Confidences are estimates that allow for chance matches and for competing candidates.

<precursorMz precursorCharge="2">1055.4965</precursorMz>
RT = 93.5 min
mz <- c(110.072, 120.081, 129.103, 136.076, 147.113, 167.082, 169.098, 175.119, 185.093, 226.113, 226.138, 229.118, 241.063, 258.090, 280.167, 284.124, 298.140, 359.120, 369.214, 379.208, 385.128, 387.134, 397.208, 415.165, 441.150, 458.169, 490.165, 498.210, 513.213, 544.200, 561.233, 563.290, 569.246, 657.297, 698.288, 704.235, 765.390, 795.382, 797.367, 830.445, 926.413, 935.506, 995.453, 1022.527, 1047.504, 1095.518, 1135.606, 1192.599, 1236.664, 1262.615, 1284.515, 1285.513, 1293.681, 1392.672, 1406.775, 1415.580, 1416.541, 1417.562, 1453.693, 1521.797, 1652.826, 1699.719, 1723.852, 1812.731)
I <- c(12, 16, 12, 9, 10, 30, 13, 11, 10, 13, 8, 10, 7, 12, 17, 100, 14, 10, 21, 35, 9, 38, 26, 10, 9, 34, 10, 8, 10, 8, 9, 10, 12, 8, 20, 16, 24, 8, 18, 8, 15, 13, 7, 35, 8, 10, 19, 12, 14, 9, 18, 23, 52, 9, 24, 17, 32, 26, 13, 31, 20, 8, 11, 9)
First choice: C[Carbamidomethyl]PEAMDLGTLSGIGTLDGFR
ID confidence: very strong, 99%
Mods: carbamidomethylation on C1
Precursor error: -4.1 ppm
Intensity explained: 38%
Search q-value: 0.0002
Protein: Fibrinogen alpha chain (FGA, P02671)
Location: 491-510
Taxon: Homo sapiens
Measured neutral mass: 2108.978 Da
Specificity: one end was not made by the enzyme
Annotated peaks: 120.081 = immonium F, 175.119 = y1, 258.090 = b2, 298.140 = internal PEA, 379.208 = y3, 387.134 = b3, 458.169 = b4, 704.235 = b6, 765.390 = y7, 935.506 = y9, 1022.527 = y10, 1135.606 = y11, 1236.664 = y12, 1293.681 = y13, 1406.775 = y14, 1521.797 = y15, 1652.826 = y16, 1723.852 = y17

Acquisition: Organism: Homo sapiens. Recorded for this sample: material: hemodialysis membrane eluate; clinical group: end stage renal disease; treatment: hemodialysis; extract: chaotropic buffer elution; time: day 5; method: Orbitrap Exploris 480 with FAIMS. Enzymatic digestion was performed using trypsin. Peptide fragmentation: HCD.